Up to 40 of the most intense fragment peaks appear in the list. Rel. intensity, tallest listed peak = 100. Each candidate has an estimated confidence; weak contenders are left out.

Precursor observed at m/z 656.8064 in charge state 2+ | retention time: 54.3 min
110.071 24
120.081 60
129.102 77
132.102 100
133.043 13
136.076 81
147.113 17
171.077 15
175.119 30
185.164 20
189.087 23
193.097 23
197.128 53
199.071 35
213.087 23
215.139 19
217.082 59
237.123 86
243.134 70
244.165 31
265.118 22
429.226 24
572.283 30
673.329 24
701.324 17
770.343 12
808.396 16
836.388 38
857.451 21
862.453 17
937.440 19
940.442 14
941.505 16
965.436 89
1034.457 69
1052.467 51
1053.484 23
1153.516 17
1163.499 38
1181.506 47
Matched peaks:
132.10 → y1
965.44 → b7
237.12 → a2
136.08 → immonium Y
243.13 → y2-H2O
1034.46 → b8-H2O
217.08 → int ES
1052.47 → b8
1181.51 → b9
836.39 → b6
1163.50 → b9-H2O
199.07 → int ES-H2O
572.28 → b4
673.33 → b5
110.07 → immonium H
189.09 → int ES-CO
265.12 → b2
937.44 → a7
1153.52 → a9
808.40 → a6
Leading candidate: TYLH[+57.0215]TYESEI (leaning, 75%)

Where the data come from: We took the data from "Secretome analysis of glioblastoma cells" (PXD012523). In terms of species, the sample is from Homo sapiens. Conditions of this sample: strain: LN308 glioblastoma cell line; material: conditioned medium (secretome); medium: serum-free DMEM; extract: ethanol-precipitated proteins, tryptic digest. The protease used was trypsin. Acquisition: HCD on Q Exactive.